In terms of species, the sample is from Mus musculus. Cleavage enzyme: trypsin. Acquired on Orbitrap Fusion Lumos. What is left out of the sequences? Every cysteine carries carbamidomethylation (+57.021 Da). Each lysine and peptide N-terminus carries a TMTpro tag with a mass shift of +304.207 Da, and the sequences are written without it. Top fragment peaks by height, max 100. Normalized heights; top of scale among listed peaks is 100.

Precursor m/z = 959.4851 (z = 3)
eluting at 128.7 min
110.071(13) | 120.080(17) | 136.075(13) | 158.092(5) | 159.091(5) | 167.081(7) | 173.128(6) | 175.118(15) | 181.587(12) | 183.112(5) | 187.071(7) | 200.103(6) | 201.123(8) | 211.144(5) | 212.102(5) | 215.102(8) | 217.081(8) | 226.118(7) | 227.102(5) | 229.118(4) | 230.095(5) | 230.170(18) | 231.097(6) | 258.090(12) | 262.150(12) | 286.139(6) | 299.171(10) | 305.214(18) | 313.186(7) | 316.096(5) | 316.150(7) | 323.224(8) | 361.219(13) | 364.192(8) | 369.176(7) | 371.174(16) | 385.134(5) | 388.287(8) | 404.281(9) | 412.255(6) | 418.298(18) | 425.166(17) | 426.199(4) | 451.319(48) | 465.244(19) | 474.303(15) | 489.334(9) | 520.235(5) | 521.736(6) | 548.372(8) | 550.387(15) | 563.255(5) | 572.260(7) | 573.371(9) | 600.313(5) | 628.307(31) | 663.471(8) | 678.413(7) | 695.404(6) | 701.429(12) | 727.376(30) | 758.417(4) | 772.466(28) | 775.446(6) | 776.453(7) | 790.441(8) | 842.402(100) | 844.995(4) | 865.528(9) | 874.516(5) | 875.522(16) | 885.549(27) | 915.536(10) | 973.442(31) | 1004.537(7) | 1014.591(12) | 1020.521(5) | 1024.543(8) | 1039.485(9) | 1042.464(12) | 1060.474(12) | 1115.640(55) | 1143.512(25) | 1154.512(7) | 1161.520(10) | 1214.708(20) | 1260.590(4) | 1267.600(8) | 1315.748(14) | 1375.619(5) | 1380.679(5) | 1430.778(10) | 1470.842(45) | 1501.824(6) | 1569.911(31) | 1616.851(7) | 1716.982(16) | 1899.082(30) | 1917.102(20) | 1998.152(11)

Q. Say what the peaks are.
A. 175.12 is y1, 262.15 is y2, 361.22 is y3, 474.30 is y4, 573.37 is y5, 701.43 is y6, 772.47 is y7, 885.55 is y8, 1014.59 is y9, 1115.64 is y10, 1214.71 is y11, 1315.75 is y12, 1430.78 is y13, 1501.82 is y14, 1616.85 is y15, 465.24 is b1, 628.31 is b2, 727.38 is b3, 842.40 is b4, 973.44 is b5, 1060.47 is b6, 1161.52 is b7, 1260.59 is b8, 1375.62 is b9, 158.09 is y1-NH3, 1042.46 is b6-H2O, 1143.51 is b7-H2O, 600.31 is a2, 173.13 is internal-TV-CO, 183.11 is internal-TV-H2O, 187.07 is internal-DA, 200.10 is internal-AQ, 201.12 is internal-TV, 215.10 is internal-VD, 217.08 is internal-DT, 231.10 is internal-TE, 286.14 is internal-VDA, 299.17 is internal-AQV, 313.19 is internal-LAQ, 316.15 is internal-TVD, 412.26 is internal-LAQV, 136.08 is imm(Y), 305.21 is intact tag

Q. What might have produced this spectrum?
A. CYVDMSTVDADTVTELAQVIVSR
P(correct): 99%

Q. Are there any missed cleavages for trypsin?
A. There are none.